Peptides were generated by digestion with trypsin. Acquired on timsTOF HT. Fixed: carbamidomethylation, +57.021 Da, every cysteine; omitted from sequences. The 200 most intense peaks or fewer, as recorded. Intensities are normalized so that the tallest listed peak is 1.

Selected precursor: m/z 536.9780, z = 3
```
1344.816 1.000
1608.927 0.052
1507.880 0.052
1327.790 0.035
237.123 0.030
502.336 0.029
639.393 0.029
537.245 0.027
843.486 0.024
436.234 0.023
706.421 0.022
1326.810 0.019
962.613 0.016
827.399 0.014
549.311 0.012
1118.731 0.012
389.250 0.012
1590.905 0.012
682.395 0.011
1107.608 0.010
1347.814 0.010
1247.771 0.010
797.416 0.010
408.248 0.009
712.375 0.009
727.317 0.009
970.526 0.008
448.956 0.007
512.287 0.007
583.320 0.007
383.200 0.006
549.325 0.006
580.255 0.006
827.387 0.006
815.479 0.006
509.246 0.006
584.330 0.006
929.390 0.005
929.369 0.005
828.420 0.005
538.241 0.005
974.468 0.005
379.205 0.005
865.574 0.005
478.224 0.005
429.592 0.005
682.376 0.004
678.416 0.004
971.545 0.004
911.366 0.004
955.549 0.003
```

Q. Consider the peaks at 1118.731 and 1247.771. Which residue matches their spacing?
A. Observed difference: 129.040. Matching residue: glutamate (E). Residue mass: 129.043.

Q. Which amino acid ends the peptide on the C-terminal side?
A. R = arginine.

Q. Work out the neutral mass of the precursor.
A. Take the m/z, subtract 1.00728, multiply what remains by 3, and you get 1607.912 Da.

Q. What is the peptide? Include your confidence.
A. TYPERPLLHLLTR [secure]

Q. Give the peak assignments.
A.
mz,ion
1344.816,y11
1608.927,precursor
1507.880,y12
1327.790,y11-NH3
237.123,a2
502.336,y4
639.393,y5
1326.810,y11-H2O
962.613,y8
1118.731,y9
389.250,y3
1107.608,b9
1247.771,y10
970.526,b8
865.574,y7

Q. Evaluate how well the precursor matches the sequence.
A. The calculated m/z comes out at 536.9789, for an error of -1.6 ppm.